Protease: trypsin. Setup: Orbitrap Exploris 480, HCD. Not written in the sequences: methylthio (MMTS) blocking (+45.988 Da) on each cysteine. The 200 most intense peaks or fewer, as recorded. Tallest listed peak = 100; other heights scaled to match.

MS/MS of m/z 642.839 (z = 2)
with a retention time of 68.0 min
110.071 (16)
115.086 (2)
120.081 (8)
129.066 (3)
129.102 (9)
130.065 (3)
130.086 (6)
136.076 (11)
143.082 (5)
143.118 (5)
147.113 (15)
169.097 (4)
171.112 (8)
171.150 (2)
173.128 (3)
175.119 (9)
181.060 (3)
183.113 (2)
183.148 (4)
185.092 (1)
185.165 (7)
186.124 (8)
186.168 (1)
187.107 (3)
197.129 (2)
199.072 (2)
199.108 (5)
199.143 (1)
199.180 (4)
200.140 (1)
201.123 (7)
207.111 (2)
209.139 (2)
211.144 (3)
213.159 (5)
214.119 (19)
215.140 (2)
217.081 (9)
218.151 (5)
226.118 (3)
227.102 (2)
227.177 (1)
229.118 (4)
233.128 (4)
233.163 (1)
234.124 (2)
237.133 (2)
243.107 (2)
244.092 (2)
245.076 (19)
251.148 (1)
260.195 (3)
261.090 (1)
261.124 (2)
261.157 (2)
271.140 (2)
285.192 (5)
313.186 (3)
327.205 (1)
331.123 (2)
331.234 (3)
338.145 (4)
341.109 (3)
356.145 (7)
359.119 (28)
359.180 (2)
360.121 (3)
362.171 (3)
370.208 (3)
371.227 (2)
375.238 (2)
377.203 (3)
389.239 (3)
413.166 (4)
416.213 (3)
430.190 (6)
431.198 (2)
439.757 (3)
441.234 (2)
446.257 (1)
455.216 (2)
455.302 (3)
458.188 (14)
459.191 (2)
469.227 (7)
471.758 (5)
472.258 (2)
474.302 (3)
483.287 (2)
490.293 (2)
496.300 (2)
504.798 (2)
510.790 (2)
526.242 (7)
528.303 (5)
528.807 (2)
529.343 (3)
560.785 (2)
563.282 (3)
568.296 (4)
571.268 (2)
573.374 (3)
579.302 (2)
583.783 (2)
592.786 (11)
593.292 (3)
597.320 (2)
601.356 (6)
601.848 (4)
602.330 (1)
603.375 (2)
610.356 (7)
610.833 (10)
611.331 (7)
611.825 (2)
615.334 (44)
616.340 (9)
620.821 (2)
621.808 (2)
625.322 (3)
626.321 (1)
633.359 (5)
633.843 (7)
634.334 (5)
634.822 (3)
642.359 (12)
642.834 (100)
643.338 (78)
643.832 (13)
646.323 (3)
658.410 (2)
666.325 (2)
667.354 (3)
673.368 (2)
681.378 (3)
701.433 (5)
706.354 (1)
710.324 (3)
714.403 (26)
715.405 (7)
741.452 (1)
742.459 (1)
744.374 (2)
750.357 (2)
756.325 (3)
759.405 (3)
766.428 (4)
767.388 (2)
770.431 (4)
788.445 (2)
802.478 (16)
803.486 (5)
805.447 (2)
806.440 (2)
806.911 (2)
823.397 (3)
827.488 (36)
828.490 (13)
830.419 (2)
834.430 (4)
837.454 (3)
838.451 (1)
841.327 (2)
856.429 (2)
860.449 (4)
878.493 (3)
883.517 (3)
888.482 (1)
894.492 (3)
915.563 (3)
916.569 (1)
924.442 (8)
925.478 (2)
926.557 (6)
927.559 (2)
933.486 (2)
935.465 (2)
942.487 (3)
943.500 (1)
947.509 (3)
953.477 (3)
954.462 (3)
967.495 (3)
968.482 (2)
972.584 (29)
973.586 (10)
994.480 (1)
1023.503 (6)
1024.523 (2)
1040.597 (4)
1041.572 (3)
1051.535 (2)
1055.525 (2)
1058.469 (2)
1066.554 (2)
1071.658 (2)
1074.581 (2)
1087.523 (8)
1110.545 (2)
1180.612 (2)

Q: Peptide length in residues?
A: A total of 11 residues.

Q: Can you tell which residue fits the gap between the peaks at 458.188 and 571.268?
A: The gap amounts to 113.080; the matching residue is leucine or isoleucine (L/I) at residue mass 113.084.

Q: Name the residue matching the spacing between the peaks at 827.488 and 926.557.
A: A gap of 99.069 fits valine (V), residue mass 99.068.

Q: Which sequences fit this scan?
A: DENVIVPEEIK
Estimated probability: 99%

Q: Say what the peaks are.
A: {"147.113": "y1 +K", "260.195": "y2 +I", "389.239": "y3 +E", "615.334": "y5 +PE", "714.403": "y6 +V", "827.488": "y7 +I", "926.557": "y8 +V", "1040.597": "y9 +N", "245.076": "b2 +DE", "359.119": "b3 +N", "458.188": "b4 +V", "571.268": "b5 +I", "767.388": "b7 +VP", "129.102": "y1-H2O", "130.086": "y1-NH3", "371.227": "y3-H2O", "597.320": "y5-H2O", "341.109": "b3-H2O", "217.081": "a2", "331.123": "a3", "430.190": "a4", "642.834": "parent²⁺", "327.205": "int. NVI", "356.145": "int. PEE", "455.216": "int. VPEE", "469.227": "int. PEEI", "360.121": "b3 isotope", "459.191": "b4 isotope", "616.340": "y5 isotope", "643.338": "parent²⁺ isotope", "715.405": "y6 isotope", "828.490": "y7 isotope", "927.559": "y8 isotope"}
Likely interfering peptide: AAAVGITQVVISR, 2+, precursor 642.89. Ions: b2 143.082, y1 175.119, b3 214.119, b4 313.186, b5 370.208, y4 474.302, y5 573.374, y6 701.433, y7 802.478, y8 915.563, y9 972.584, y10 1071.658